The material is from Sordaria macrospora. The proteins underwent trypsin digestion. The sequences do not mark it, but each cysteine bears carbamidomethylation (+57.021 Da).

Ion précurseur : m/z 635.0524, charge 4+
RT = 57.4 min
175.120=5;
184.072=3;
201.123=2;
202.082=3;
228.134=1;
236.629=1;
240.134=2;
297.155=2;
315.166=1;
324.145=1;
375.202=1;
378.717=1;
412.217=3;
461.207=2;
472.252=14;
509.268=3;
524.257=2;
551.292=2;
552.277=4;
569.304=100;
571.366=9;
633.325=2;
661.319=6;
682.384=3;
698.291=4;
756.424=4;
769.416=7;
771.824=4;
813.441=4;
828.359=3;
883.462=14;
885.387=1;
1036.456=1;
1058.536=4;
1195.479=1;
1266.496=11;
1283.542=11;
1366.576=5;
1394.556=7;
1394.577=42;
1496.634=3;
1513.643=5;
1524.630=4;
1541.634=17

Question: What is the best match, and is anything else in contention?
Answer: SIWHHPYDDDQFLNSLPPAER
Probability correct: 0.99

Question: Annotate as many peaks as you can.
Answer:
175.120 y1
184.072 int NS-H2O
201.123 b2
202.082 int NS
228.134 int LN
236.629 y4(2+)
297.155 int LNS-H2O
315.166 int LNS
324.145 int WH
375.202 y3
412.217 int NSLP
472.252 y4
524.257 b4
551.292 y5-H2O
552.277 y5-NH3
569.304 y5
633.325 a5
661.319 b5
682.384 y6
769.416 y7
883.462 y8
1036.456 b8
1266.496 b10
1366.576 a11
1394.577 b11
1513.643 a12
1524.630 b12-NH3
1541.634 b12

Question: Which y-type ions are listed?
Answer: y1, y3, y4, y5, y6, y7 and y8.

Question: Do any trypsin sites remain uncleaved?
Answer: It has none.